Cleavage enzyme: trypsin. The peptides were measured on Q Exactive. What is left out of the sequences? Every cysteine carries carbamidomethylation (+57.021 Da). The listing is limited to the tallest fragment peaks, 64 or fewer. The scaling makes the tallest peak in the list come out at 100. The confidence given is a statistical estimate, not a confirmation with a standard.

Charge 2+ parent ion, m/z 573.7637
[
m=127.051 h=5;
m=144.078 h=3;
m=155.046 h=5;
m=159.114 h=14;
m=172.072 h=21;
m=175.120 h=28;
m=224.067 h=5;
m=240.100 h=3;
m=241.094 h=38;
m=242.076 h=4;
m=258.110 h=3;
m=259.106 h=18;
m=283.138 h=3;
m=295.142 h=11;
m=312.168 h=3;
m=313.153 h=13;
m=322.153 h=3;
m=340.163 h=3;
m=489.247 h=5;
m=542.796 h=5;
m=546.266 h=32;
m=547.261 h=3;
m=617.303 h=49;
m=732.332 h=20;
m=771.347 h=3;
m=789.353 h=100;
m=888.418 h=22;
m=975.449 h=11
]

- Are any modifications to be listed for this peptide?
  Modifications to report: none.

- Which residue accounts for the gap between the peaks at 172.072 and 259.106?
  Gap of 87.034 observed, consistent with residue mass 87.032 for serine (S).

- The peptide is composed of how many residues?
  The peptide has 13 residues.

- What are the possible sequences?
  - GNSVGDAGGAADR | 99%

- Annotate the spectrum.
  y1 175.120
y5 489.247
y6 546.266
y7 617.303
y8 732.332
y9 789.353
y10 888.418
y11 975.449
b2 172.072
b3 259.106
y9-H2O 771.347
b2-NH3 155.046
b3-H2O 241.094
b3-NH3 242.076
b4-H2O 340.163
a2 144.078
int. AAD 258.110

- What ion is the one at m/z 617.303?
  Peak at m/z 617.303, assigned y7: the last 7 residues (AGGAADR), charge 1+.